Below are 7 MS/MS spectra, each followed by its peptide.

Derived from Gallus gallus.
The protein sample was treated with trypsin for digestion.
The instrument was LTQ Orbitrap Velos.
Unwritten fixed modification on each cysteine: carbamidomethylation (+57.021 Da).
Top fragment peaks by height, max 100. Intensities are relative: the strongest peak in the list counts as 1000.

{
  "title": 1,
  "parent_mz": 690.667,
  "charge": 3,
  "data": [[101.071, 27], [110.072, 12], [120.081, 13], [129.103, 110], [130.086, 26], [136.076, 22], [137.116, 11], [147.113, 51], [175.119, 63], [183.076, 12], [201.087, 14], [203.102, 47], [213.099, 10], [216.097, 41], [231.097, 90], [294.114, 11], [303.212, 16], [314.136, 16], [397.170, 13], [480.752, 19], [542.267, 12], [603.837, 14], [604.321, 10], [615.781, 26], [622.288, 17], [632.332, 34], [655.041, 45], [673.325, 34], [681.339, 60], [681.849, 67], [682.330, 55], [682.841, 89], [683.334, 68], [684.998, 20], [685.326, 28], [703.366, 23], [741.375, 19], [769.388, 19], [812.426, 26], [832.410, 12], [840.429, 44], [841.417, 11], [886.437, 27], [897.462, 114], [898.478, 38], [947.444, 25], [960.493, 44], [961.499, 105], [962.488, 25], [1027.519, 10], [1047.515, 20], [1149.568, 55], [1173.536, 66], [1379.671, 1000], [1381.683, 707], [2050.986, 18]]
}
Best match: RQQELGGAGPEDEAAEEKR
Probability correct: 0.90
Other possibilities: -
Marked peaks: {"Imm-Q": 101.071, "y1": 175.119, "y2": 303.212, "b4": 542.267, "y11^2+": 615.781, "y5": 632.332, "parent-NH3^3+": 684.998, "y6": 703.366, "b7": 769.388, "y7": 832.410, "b8": 840.429, "b9": 897.462, "y8": 947.444, "y10": 1173.536}

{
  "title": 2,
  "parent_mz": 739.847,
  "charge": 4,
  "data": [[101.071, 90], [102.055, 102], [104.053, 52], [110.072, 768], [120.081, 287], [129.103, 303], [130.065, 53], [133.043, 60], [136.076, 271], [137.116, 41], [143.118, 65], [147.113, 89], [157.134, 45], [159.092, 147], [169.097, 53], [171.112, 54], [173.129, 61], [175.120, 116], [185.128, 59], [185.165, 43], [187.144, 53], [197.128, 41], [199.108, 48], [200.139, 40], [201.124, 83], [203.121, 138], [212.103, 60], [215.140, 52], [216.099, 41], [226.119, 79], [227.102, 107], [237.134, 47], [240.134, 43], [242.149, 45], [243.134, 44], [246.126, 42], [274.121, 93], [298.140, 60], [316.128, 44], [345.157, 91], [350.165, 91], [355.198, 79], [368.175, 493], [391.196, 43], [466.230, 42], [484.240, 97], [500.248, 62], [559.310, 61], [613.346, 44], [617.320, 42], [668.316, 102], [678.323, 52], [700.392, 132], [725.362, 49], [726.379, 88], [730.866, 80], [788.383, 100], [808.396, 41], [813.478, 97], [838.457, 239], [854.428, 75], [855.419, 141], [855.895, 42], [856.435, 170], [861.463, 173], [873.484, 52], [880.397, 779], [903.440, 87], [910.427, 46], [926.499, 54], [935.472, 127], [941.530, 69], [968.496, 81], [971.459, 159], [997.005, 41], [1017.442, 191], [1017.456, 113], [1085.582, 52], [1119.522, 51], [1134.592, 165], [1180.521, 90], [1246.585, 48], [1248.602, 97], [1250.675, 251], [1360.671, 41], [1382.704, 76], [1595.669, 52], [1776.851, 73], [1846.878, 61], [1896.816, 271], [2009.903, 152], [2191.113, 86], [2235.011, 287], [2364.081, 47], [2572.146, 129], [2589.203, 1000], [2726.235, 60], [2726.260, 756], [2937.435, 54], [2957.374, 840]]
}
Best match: MVHPEKPQLGMIDNWYHPDCFVSR
Probability correct: 0.99
Other possibilities: -
Marked peaks: {"Imm-Q": 101.071, "Imm-E": 102.055, "Imm-M": 104.053, "Imm-H": 110.072, "Imm-F": 120.081, "Imm-C(cam)": 133.043, "Imm-Y": 136.076, "int LG-CO": 143.118, "Imm-W": 159.092, "int LG": 171.112, "y1": 175.120, "int PE-CO": 199.108, "a2": 203.121, "int PQ": 226.119, "int PE": 227.102, "int VH": 237.134, "int QL": 242.149, "b3-H2O": 350.165, "int PEK": 355.198, "b3": 368.175, "y5": 668.316, "y7": 880.397, "y8": 1017.456, "y9": 1180.521, "y20^2+": 1246.585, "y12": 1595.669, "b15": 1776.851, "y15": 1896.816, "y16": 2009.903, "y18": 2235.011, "y21": 2589.203, "y22": 2726.260}

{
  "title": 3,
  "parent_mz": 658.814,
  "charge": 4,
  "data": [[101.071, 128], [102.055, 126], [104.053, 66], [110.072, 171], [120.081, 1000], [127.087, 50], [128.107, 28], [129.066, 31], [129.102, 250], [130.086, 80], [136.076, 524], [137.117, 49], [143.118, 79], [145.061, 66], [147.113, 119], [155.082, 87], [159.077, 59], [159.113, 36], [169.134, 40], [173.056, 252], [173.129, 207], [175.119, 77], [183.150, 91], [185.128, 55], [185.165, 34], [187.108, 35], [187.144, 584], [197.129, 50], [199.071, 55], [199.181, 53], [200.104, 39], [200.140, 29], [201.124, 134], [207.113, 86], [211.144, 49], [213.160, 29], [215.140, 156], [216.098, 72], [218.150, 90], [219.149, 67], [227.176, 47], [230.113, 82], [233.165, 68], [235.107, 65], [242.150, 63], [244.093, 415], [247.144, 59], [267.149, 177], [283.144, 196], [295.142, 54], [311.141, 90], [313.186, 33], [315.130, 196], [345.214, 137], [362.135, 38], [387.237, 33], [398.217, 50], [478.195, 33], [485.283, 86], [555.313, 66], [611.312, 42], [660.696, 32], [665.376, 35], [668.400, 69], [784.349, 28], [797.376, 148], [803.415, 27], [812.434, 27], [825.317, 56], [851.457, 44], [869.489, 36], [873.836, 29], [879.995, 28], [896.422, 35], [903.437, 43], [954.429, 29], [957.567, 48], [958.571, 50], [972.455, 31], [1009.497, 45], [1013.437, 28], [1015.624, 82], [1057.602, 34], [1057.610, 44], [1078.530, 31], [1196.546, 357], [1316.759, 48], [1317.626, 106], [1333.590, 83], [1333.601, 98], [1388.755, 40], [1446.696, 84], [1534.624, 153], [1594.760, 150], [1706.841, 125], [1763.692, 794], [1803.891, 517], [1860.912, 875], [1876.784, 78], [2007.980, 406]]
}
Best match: DGAAYFFGPIFIHPEETEHEPTK
Probability correct: 0.99
Other possibilities: -
Marked peaks: {"int GA-CO": 101.071, "Imm-E": 102.055, "Imm-H": 110.072, "Imm-F": 120.081, "int GP-CO": 127.087, "int GA": 129.066, "y1-H2O": 129.102, "y1-NH3": 130.086, "Imm-Y": 136.076, "a2": 145.061, "y1": 147.113, "int GP": 155.082, "b2": 173.056, "int PI-CO": 183.150, "int GAA": 200.104, "int AY-CO": 207.113, "int PI": 211.144, "a3": 216.098, "int AY": 235.107, "b3": 244.093, "int FF-CO": 267.149, "int YF-CO": 283.144, "int FF": 295.142, "int YF": 311.141, "b4": 315.130, "y3": 345.214, "int FIH": 398.217, "b5": 478.195, "y5": 611.312, "y13^2+": 797.376, "b16^2+": 896.422, "y10": 1196.546, "y11": 1333.601, "y12": 1446.696, "y14": 1706.841, "y15": 1803.891, "y16": 1860.912, "y17": 2007.980}

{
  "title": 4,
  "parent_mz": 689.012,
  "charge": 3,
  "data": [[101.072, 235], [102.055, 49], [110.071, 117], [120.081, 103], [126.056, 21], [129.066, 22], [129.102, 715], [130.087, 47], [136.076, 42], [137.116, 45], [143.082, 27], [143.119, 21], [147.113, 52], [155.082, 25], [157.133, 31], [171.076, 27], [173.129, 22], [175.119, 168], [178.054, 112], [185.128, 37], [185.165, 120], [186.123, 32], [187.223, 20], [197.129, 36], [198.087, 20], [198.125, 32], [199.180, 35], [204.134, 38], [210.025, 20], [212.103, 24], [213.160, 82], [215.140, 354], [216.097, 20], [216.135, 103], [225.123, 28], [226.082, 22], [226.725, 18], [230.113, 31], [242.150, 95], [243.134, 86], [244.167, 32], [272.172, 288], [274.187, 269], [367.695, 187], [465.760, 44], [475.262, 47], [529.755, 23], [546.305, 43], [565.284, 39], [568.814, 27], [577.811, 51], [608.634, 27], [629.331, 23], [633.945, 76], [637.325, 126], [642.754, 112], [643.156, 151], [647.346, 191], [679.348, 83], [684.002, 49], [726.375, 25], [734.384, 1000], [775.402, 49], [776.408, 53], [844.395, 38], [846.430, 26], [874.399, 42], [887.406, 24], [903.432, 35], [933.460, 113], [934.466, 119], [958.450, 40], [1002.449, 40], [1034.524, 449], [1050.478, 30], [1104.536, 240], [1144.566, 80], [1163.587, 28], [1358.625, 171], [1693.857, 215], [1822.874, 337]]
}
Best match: EIENQKTDASSKPYAEVR
Probability correct: 0.99
Other possibilities: -
Marked peaks: {"Imm-Q": 101.072, "a1": 102.055, "Imm-Y": 136.076, "y1": 175.119, "a2": 215.140, "b2-H2O": 225.123, "b2": 243.134, "y2": 274.187, "y6^2+": 367.695, "y8^2+": 475.262, "y15^3+": 565.284, "y5": 637.325, "y13^2+": 726.375, "y6": 734.384, "b16-H2O^2+": 887.406, "y16-NH3^2+": 903.432, "b8": 958.450, "y15": 1693.857, "y16": 1822.874}

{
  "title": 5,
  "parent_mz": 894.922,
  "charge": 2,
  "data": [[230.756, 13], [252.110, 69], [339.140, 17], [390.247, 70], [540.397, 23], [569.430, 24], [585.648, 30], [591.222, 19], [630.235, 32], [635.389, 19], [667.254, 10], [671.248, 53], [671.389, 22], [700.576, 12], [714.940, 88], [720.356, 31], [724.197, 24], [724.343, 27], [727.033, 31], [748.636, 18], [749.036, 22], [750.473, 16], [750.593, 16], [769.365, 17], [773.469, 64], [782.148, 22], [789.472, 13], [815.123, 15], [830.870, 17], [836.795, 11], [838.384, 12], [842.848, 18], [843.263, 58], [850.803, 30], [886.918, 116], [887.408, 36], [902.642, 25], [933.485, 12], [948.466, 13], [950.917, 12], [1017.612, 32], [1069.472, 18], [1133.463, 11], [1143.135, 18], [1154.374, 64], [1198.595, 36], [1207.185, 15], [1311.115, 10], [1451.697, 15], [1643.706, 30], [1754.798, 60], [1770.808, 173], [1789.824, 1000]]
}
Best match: NHSHDHLLDTNDSRK
Probability correct: 0.90
Other possibilities: -
Marked peaks: {"b2": 252.110, "b3": 339.140, "y3": 390.247, "b5": 591.222, "y6": 720.356, "y13^2+": 769.365, "y8": 948.466, "b9": 1069.472, "y10": 1198.595}

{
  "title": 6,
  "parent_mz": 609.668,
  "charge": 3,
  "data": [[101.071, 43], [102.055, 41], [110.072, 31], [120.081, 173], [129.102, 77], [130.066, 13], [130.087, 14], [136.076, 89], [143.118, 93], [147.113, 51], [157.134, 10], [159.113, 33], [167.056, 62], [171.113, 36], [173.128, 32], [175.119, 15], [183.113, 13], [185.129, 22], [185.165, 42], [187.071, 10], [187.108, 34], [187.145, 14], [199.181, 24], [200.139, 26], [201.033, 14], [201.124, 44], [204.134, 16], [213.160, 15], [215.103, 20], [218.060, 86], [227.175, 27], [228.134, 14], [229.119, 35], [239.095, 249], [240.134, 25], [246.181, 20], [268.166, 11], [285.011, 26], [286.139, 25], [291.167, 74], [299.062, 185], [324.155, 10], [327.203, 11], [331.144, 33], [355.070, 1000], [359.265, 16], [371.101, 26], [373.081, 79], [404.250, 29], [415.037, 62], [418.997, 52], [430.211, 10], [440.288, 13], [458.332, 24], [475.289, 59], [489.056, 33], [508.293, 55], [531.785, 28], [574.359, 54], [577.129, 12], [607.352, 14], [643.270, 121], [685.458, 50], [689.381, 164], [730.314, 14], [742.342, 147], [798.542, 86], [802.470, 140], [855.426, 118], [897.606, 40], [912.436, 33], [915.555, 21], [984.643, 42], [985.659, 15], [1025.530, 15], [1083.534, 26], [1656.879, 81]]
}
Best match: GLPPEGFDVLLDVALSGK
Probability correct: 0.99
Other possibilities: -
Marked peaks: {"Imm-E": 102.055, "Imm-F": 120.081, "y1-H2O": 129.102, "y1-NH3": 130.087, "a2": 143.118, "y1": 147.113, "b2": 171.113, "y2-NH3": 187.108, "y2": 204.134, "b3": 268.166, "int DVA": 286.139, "y3": 291.167, "int PPE": 324.155, "y4": 404.250, "y5": 475.289, "y6": 574.359, "int PPEGFD": 643.270, "y7": 689.381, "y8": 802.470, "b9": 912.436, "y9": 915.555, "b10": 1025.530, "y16": 1656.879}

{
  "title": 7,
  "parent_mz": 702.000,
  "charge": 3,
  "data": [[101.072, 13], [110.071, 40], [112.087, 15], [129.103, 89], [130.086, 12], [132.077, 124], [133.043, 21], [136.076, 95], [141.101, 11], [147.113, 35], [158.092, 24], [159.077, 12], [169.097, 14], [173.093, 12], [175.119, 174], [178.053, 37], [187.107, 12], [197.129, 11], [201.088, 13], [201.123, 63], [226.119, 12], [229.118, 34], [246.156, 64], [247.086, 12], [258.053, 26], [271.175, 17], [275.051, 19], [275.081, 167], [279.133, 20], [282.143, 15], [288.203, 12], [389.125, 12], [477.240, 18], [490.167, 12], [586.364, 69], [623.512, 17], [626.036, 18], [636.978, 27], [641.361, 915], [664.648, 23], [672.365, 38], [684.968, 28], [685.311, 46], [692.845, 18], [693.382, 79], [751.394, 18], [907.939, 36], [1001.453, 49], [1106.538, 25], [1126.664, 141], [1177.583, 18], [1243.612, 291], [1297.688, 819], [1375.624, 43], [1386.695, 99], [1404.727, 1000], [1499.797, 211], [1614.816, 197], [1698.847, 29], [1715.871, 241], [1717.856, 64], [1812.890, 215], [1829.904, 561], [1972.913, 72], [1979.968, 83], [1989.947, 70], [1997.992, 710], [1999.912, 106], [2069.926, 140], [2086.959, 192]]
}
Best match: NCNTDNGSDGLRKPLSEAR
Probability correct: 0.99
Other possibilities: -
Marked peaks: {"Imm-R-NH3": 112.087, "Imm-C(cam)": 133.043, "y1-NH3": 158.092, "y1": 175.119, "y2": 246.156, "a2": 247.086, "b2-NH3": 258.053, "b2": 275.081, "b3": 389.125, "b4": 490.167, "y6": 672.365, "y13^2+": 693.382, "y10": 1126.664, "y14": 1499.797, "y15": 1614.816, "y16-NH3": 1698.847, "y16": 1715.871, "y17-NH3": 1812.890, "y17": 1829.904, "y18-NH3": 1972.913, "y18": 1989.947}